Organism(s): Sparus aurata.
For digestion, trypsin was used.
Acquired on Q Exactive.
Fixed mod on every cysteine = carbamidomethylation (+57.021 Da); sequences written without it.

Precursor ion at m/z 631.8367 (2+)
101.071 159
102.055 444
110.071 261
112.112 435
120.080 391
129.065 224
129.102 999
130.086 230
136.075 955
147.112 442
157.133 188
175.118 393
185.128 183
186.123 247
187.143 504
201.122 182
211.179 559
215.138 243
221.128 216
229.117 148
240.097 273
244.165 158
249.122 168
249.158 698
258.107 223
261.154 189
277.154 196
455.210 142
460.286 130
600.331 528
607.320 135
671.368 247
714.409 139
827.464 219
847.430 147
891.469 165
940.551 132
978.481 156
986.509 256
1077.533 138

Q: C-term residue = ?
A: Lysine, K.

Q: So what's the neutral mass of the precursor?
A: 1261.659 Da; that is (m/z − 1.00728) times 2.

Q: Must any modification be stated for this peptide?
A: None.

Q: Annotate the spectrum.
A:
- y1 +K, 147.112
- y2 +N, 261.154
- y5 +PIE, 600.331
- y6 +A, 671.368
- y9 +DSL, 986.509
- b2 +IY, 277.154
- y1-H2O, 129.102
- y1-NH3, 130.086
- a2, 249.158
- imm E, 102.055
- imm Y, 136.075

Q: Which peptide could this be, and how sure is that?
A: IYDSLAPIENK
Confidence: 0.99
Runners-up: none close

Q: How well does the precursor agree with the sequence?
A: The theoretical m/z is 631.8350, which gives an error of +2.7 ppm.

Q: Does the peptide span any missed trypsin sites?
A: Zero missed sites.

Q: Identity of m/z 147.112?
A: Ion y1 is the peak at m/z 147.112: the last residue (K), charge 1+.